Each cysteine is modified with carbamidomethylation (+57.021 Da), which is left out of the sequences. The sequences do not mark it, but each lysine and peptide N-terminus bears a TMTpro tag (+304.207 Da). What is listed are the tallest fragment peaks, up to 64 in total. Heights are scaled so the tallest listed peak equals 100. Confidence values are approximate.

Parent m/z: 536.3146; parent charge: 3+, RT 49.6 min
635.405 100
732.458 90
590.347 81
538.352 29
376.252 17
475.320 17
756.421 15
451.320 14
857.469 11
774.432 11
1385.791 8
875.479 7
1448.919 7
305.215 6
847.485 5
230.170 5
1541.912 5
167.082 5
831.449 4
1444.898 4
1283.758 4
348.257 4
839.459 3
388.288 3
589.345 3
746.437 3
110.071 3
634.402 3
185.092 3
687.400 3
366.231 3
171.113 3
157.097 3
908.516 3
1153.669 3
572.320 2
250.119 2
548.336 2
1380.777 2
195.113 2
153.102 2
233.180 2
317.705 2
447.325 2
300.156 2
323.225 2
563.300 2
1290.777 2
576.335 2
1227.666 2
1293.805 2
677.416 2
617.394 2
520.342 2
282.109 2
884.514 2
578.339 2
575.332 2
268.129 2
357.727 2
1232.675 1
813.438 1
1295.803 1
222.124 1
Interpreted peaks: 451.320 is y1 +K, 538.352 is y2 +S, 635.405 is y3 +P, 732.458 is y4 +P, 376.252 is b1 +A, 475.320 is b2 +V, 590.347 is b3 +D, 687.400 is b4 +P, 774.432 is b5 +S, 875.479 is b6 +T, 520.342 is y2-H2O, 617.394 is y3-H2O, 357.727 is y4-H2O++, 756.421 is b5-H2O, 857.469 is b6-H2O, 348.257 is a1, 447.325 is a2, 746.437 is a5, 847.485 is a6, 157.097 is internal PS-CO, 167.082 is internal PS-H2O, 185.092 is internal PS, 195.113 is internal PP, 305.215 is whole tag
Peptide: AVDPSTPPSK
Chance of being right: 99%
Modified residues: only the fixed ones
Chemical formula: C59[13C]14H121N13[15N]4O22
Precursor error: -0.2 ppm
Matched intensity: 80%
Cleavages seen: 9 of 9
Species: Rattus norvegicus
Order taken from the database: none

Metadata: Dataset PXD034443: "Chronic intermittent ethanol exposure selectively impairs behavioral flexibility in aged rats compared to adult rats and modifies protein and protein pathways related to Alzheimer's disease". In terms of species, the sample is from Rattus norvegicus. The sample: material: hippocampus; time: young adult (8 weeks old at start); tmt mix: ethanol gavage and water gavage rats; fraction: 1. Proteins were proteolysed with trypsin. Spectra were acquired on Q Exactive HF.